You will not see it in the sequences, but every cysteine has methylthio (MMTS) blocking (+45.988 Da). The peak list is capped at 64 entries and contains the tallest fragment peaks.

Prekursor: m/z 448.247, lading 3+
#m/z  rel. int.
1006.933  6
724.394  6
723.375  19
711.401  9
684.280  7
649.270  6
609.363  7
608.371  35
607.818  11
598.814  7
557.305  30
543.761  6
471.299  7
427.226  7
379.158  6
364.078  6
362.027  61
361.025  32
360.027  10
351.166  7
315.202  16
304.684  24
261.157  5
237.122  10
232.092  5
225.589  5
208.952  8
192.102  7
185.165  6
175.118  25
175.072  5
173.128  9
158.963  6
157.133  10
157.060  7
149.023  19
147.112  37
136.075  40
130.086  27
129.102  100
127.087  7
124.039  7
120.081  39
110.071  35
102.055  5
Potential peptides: {"KSSGFIDHRPAK": "90%"}
Modifications: none | Molecular formula: C59H95N19O17 | Monoisotopic mass: 1341.7153 Da | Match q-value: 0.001 | Source protein: Probable ATP-dependent RNA helicase DHR1 (ECM16, Q04217) | Species: Saccharomyces cerevisiae | Neutral mass: 1341.719 Da
Matched peaks: 110.071 [Imm-H], 120.081 [Imm-F], 129.102 [y1-H2O+], 130.086 [y1-NH3+], 147.112 [y1+], 232.092 [SSG internal], 304.684 [y5++], 315.202 [y3+], 379.158 [SSGF internal], 471.299 [y4+], 598.814 [b11++], 607.818 [y11++], 608.371 [y5+]

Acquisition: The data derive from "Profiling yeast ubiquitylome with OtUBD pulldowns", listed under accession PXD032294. The sample was sourced from Saccharomyces cerevisiae. Sample conditions: material: whole cell lysate, affinity pulldown eluate; medium: YPD; time: mid-exponential phase. Protein digestion was performed with trypsin. Which instrument? Q Exactive.